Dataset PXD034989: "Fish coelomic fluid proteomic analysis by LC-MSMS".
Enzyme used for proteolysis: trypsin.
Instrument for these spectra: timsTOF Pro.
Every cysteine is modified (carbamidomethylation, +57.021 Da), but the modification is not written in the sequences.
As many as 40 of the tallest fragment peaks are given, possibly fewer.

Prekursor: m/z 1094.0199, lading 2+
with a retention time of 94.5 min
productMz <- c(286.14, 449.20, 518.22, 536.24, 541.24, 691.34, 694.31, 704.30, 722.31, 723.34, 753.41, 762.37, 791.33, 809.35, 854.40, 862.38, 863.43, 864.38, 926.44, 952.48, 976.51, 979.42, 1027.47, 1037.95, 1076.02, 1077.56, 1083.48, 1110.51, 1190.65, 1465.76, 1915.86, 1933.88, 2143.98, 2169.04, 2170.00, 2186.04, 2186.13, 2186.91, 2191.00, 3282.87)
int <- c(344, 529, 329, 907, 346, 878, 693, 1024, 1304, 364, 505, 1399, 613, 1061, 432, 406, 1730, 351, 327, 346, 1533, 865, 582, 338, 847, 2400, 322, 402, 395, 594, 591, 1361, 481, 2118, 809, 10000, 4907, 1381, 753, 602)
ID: DGLYSWSSTLTLTAQEWTK, probability 90%
Modified residues: none; Calculated mass: 2186.0532 Da; Error: -12.8 ppm; Bond coverage: 11 of 18; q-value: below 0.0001; Stretches of unproven order: D1-L3, S8-T9, Q15-K19
Ions assigned:
286.14  b3
449.20  b4
518.22  b5-18
536.24  b5
691.34  y5
694.31  a6
704.30  b6-18
722.31  b6
762.37  y6
791.33  b7-18
809.35  b7
863.43  y7
976.51  y8
979.42  b9-18
1077.56  y9
1110.51  b10
1190.65  y10
1465.76  y13